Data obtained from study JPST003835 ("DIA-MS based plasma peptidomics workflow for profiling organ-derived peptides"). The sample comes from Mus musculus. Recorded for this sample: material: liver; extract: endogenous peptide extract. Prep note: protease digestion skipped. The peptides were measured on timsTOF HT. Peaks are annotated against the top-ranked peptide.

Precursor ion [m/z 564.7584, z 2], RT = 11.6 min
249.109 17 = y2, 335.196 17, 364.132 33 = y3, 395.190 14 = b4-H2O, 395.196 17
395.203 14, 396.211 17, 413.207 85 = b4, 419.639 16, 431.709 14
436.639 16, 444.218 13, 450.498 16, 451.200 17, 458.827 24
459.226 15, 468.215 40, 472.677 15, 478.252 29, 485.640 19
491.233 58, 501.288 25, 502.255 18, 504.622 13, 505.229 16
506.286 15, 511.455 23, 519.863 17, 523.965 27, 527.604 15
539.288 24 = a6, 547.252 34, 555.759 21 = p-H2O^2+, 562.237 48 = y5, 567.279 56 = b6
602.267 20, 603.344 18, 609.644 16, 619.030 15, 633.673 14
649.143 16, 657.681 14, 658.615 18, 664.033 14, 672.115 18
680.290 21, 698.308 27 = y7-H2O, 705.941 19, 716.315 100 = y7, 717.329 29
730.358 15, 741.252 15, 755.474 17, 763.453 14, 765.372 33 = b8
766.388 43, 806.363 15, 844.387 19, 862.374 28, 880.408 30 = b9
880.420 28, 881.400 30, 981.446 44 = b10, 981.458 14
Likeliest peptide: PEVSPGPTDTE
Reliability: 99%
Other possibilities: nothing close
Molecular formula: C47H73N11O21
Theoretical neutral mass: 1127.4982 Da
Residues whose order the peaks leave open: P1-S4, P5-G6, P7-T8